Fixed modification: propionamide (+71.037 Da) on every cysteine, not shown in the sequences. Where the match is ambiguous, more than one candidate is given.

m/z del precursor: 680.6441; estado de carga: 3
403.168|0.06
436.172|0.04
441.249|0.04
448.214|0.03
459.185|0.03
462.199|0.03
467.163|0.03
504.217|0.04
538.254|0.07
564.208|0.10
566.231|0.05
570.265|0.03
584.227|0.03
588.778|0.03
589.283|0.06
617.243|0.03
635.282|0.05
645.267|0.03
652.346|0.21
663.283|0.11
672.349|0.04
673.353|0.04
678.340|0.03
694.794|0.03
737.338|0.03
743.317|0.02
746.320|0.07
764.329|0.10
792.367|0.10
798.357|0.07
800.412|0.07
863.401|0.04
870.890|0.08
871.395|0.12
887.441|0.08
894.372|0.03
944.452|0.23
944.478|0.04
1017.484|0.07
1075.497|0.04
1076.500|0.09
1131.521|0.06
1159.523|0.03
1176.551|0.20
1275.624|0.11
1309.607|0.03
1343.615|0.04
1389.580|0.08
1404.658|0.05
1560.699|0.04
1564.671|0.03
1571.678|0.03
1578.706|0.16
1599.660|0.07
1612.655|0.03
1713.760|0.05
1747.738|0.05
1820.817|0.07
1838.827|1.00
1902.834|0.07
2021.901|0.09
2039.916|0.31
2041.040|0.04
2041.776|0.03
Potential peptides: {"SNPYCEVTMGSQCHITK": 0.99}
PTMs: only the fixed ones | Elemental formula: C84H134N24O29S3 | Mass error: +9.5 ppm | Cleavages seen: 11 of 16 | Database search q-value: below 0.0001 | Organism: Homo sapiens
What each peak is:
1838.83: y15
944.45: y8
1176.55: y10
1578.71: y13
871.40: y14++
663.28: internal PYCEV
1275.62: y11
564.21: internal PYCE
764.33: internal PYCEVT
887.44: y7
1820.82: y15-H2O
800.41: y6
538.25: y9++
403.17: internal CEV
1404.66: y12
566.23: internal YCEV
672.35: y5
1560.70: y13-H2O
1075.50: y9
467.16: internal YCE
1159.52: y10-NH3
462.20: b4
588.78: y10++

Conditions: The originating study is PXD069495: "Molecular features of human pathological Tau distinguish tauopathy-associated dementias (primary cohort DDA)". The sample derives from Homo sapiens. Sample details: material: cerebral cortex; clinical group: chronic traumatic encephalopathy; extract: sarkosyl-insoluble fraction. Cleavage enzyme: trypsin. These spectra were measured on timsTOF Pro.